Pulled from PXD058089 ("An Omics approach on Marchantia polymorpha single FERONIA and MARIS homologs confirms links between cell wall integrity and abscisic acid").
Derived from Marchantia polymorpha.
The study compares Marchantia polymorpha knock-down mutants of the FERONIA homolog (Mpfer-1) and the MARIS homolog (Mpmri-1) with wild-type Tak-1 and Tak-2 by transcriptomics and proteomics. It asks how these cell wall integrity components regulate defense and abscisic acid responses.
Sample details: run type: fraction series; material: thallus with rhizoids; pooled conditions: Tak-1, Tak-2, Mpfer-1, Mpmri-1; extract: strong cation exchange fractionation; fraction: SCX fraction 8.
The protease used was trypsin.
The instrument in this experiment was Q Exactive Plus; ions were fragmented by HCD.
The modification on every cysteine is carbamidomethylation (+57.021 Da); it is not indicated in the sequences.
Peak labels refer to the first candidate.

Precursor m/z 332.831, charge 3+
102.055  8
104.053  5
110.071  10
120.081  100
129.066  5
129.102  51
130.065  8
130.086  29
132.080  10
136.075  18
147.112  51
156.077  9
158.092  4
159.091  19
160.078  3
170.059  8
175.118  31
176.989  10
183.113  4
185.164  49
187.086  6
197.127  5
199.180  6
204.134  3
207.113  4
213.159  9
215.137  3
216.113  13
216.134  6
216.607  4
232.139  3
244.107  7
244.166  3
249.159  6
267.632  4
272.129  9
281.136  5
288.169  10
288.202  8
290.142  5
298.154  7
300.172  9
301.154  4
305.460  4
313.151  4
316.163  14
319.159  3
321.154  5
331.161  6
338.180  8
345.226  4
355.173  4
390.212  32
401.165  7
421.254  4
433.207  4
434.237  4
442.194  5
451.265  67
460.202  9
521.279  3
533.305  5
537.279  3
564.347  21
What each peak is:
| m/z | ion |
|---|---|
| 102.055 | immonium E |
| 120.081 | immonium F |
| 129.102 | y1-H2O |
| 130.086 | y1-NH3 |
| 147.112 | y1 |
| 159.091 | immonium W |
| 216.134 | b2 |
| 313.151 | b3-H2O |
| 316.163 | y2-NH3 |
| 331.161 | b3 |
| 390.212 | y3 |
| 442.194 | b4-H2O |
| 460.202 | b4 |
| 537.279 | y4 |
Potential peptides:
  SKDEFGWK | near certain, 98%
Chemical formula: C46H65N11O14
Calculated mass: 995.4712 Da
Matched intensity: 43%
Cleavages seen: 5 of 7
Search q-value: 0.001
Neutral mass: 995.471 Da